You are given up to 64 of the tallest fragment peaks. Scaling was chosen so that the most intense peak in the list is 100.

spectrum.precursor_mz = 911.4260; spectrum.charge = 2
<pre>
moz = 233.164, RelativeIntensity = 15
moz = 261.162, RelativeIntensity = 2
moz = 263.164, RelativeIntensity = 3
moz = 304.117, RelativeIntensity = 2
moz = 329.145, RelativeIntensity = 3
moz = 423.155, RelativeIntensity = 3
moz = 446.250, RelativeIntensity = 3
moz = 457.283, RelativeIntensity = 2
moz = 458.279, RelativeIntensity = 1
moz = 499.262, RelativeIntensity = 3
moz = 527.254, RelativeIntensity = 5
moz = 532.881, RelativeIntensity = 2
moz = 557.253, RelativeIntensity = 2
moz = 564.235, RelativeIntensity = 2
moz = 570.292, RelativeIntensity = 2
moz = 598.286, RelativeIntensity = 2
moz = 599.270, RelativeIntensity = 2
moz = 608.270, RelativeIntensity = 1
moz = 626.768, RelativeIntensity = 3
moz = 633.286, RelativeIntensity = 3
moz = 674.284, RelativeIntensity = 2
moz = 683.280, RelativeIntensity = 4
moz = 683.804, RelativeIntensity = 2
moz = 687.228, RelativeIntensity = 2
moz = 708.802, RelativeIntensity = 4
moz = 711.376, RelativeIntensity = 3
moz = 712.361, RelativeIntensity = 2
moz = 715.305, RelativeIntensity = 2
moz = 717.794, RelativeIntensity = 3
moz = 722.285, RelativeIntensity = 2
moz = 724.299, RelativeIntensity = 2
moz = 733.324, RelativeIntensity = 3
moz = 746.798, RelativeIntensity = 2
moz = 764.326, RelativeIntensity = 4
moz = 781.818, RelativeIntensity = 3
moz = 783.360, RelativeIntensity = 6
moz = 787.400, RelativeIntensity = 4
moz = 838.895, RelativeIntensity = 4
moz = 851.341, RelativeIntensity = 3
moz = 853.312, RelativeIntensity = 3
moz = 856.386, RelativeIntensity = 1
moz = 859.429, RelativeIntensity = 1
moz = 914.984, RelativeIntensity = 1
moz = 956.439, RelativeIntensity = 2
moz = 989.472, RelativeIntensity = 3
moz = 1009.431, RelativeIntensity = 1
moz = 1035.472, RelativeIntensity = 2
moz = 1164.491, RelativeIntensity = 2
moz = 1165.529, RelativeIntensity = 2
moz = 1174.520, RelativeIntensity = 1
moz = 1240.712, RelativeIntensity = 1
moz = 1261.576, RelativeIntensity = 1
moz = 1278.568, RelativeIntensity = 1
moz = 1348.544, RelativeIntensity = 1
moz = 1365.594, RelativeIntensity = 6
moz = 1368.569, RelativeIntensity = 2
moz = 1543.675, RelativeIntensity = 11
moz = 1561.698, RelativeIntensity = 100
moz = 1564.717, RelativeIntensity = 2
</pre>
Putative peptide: FIPVSNEALEDC[+57.0215]HYK - strong, 90%
PTMs: carbamidomethylation on C12
Chemical formula: C81H120N20O26S
Error: -1.6 ppm
Bond coverage: 6 of 14
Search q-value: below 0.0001
Observed mass: 1820.837 Da
Residues whose order the peaks leave open: F1-I2, P3-V4, S5-N6, A8-L9, D11-K15
Fragment annotation: y13 = 1561.70 | a2 = 233.16 | y13-H2O = 1543.68 | y11 = 1365.59 | b7 = 787.40 | y11++ = 683.28 | y6 = 851.34 | int. PVSNEA = 598.29 | y11-H2O++ = 674.28 | y12-NH3++ = 724.30 | y8 = 1035.47 | y5 = 722.29 | b4 = 457.28 | y9 = 1164.49 | b2 = 261.16 | y11-NH3 = 1348.54

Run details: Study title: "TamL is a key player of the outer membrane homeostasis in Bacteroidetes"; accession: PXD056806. Material from Flavobacterium johnsoniae was analysed. Recorded for this sample: medium: CYE medium. Digested with trypsin. What were the spectra measured on? timsTOF Pro.